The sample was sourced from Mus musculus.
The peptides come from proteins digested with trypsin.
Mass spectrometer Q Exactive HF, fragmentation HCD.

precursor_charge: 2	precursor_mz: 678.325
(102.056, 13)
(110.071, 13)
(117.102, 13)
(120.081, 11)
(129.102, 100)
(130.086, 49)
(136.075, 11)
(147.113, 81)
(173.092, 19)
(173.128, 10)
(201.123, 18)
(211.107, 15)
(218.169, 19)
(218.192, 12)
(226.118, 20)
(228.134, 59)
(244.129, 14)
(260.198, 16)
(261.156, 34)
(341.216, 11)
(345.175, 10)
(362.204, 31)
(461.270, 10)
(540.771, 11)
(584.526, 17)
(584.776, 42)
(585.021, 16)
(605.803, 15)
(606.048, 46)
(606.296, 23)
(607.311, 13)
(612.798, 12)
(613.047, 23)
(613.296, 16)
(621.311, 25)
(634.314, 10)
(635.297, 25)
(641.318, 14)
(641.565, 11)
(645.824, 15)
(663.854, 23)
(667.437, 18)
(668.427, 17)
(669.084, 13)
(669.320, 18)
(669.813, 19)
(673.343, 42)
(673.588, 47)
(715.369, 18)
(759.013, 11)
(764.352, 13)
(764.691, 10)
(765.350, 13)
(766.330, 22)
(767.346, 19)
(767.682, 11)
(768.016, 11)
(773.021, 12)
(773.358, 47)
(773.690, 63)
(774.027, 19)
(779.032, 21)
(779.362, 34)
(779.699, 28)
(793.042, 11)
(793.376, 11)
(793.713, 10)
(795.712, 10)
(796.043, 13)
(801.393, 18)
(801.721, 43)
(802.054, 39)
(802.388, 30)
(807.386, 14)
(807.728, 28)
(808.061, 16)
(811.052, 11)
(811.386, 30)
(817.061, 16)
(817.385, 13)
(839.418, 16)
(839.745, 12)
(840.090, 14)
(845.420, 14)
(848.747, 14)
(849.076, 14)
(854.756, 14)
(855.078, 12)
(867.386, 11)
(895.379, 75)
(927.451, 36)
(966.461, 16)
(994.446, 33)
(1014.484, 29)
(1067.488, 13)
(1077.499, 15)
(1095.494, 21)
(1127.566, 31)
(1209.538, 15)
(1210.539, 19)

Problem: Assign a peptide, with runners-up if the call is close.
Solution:
1) RCEFVMEVTNK, 99%

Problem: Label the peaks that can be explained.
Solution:
147.11 y1
261.16 y2
362.20 y3
461.27 y4
635.30 b5
766.33 b6
895.38 b7
994.45 b8
1095.49 b9
1209.54 b10
129.10 y1-H2O
130.09 y1-NH3
244.13 y2-NH3
345.18 y3-NH3
867.39 a7
669.32 precursor-H2O++
669.81 precursor-NH3++
102.06 immonium E
120.08 immonium F
1210.54 b10 isotope

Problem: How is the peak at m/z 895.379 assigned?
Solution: The ion b7 accounts for m/z 895.379: the first 7 residues (RCEFVME), charge 1+.

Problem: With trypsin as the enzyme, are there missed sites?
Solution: 1 altogether: after R1.

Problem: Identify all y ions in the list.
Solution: y1, y2, y3 and y4.

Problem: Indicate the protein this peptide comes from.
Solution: UTP--glucose-1-phosphate uridylyltransferase (Ugp2, Q91ZJ5), residues 275 to 285.